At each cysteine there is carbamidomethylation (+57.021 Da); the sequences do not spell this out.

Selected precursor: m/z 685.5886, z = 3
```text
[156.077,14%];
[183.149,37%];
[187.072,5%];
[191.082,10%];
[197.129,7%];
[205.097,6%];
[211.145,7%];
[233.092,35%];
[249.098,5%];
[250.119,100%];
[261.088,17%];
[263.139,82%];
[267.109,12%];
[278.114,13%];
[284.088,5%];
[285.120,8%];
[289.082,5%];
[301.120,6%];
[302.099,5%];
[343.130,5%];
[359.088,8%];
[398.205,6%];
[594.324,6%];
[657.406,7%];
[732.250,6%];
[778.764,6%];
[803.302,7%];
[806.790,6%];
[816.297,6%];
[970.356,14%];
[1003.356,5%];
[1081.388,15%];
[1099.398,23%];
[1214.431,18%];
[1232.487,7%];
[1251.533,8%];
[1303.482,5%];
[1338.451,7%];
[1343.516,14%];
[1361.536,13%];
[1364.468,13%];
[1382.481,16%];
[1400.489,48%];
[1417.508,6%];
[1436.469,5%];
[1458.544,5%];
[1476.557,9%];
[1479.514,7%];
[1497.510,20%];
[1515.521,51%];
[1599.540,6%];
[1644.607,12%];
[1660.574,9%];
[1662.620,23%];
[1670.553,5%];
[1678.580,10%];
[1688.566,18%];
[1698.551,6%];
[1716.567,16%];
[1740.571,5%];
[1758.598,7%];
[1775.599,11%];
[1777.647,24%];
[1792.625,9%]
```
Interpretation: NYDGEDEGKGSGNTQSDPF and a calcium ion in place of two protons (+37.947 Da), position not fixed by the fragments
Match probability: 0.40
Competing matches: anything else 0.60
Observed mass: 2053.744 Da
Annotated peaks: [(250.119, "a2"), (261.088, "b2-NH3"), (263.139, "y2"), (278.114, "b2"), (284.088, "internal DGE-H2O"), (302.099, "internal DGE"), (732.250, "y6"), (803.302, "y15²⁺"), (1232.487, "y12"), (1343.516, "y13-H2O"), (1361.536, "y13"), (1458.544, "y14-H2O"), (1476.557, "y14"), (1644.607, "y16-H2O"), (1662.620, "y16"), (1775.599, "b17-NH3"), (1777.647, "y17"), (1792.625, "b17")]

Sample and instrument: Organism: Caenorhabditis elegans. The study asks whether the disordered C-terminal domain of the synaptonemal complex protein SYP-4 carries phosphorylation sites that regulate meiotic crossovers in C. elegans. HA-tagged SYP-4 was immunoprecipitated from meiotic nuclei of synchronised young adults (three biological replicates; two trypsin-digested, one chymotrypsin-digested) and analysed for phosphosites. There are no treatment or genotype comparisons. Recorded for this sample: strain: syp-4::ha(ie29); gfp::cosa-1(meIs8); genotype: HA-tagged SYP-4, GFP-tagged COSA-1; material: meiotic nuclei from germline; time: young adult (48 hours after L1); medium: peptone-enriched nematode growth medium with E. coli OP50; treatment: bait: anti-HA antibody (SYP-4::HA); extract: anti-HA immunoprecipitation, in-gel digestion. Digested with chymotrypsin.